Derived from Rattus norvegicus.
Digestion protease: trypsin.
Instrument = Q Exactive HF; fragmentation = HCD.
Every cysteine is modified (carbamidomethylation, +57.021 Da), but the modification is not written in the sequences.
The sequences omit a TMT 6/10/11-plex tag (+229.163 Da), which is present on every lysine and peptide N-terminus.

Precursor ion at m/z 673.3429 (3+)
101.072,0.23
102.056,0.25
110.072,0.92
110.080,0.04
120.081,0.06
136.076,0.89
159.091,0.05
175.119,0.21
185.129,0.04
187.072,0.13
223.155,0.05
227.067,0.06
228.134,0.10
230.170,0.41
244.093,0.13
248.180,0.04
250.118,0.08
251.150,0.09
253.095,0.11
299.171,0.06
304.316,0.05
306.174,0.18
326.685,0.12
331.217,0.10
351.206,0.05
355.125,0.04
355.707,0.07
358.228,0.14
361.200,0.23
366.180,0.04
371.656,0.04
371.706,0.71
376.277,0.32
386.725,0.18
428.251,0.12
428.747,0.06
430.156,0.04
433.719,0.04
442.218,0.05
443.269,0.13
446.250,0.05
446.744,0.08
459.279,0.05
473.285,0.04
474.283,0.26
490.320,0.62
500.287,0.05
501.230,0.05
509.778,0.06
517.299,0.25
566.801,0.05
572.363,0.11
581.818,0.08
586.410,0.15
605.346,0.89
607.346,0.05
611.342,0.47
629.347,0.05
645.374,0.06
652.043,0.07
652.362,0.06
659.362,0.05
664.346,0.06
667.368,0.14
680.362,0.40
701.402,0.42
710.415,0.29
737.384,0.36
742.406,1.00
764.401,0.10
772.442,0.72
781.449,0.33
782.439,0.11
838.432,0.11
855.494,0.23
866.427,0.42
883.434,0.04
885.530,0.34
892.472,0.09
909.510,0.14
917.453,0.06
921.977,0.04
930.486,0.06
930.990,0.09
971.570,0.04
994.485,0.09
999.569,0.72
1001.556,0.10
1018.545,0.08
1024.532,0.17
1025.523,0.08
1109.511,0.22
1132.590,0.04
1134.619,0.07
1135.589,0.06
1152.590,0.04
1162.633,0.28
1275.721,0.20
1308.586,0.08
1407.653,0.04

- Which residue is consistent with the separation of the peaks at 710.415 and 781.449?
  Delta = 71.034; match: alanine (A) (residue mass 71.037).

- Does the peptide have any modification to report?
  No, there is none to report.

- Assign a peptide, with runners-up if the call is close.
  TWYGEQDQAVHLWR - 99%

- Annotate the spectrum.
  175.119 (y1) | 361.200 (y2) | 474.283 (y3) | 611.342 (y4) | 306.174 (y4++) | 710.415 (y5) | 355.707 (y5++) | 781.449 (y6) | 909.510 (y7) | 1024.532 (y8) | 1152.590 (y9) | 331.217 (b1) | 517.299 (b2) | 680.362 (b3) | 737.384 (b4) | 866.427 (b5) | 994.485 (b6) | 1109.511 (b7) | 892.472 (y7-NH3) | 446.744 (y7-NH3++) | 652.362 (a3) | 838.432 (a5) | 299.171 (int. QAV) | 430.156 (int. GEQD) | 101.072 (immonium Q) | 102.056 (immonium E) | 110.072 (immonium H) | 136.076 (immonium Y) | 159.091 (immonium W) | 230.170 (tag ion)